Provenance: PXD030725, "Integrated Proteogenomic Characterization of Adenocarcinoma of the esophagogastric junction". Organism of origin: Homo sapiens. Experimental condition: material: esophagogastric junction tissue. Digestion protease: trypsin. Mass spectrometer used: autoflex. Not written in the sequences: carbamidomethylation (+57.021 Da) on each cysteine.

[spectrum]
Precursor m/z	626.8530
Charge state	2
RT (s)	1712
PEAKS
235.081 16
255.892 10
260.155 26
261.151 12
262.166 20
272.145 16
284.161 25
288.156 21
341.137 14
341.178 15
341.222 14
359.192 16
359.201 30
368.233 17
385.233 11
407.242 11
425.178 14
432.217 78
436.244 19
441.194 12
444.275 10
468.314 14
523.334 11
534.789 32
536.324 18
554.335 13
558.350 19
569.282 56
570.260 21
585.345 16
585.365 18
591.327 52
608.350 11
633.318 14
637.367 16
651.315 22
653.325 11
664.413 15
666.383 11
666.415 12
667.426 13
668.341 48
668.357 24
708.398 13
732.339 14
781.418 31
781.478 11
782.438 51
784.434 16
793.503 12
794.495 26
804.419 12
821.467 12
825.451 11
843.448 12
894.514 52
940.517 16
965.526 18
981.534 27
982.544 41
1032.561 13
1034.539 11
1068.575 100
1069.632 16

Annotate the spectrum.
[(261.151, "y2"), (432.217, "y4"), (569.282, "y5"), (668.341, "y6"), (781.418, "y7"), (894.514, "y8"), (981.534, "y9"), (1068.575, "y10"), (534.789, "y10²⁺"), (591.327, "y11²⁺"), (359.192, "b4"), (585.365, "b6"), (821.467, "b8"), (651.315, "y6-NH3"), (341.178, "b4-H2O"), (666.415, "b7-H2O")]

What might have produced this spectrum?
{"ALSSLLVHGNNK": "very strong, 99%"}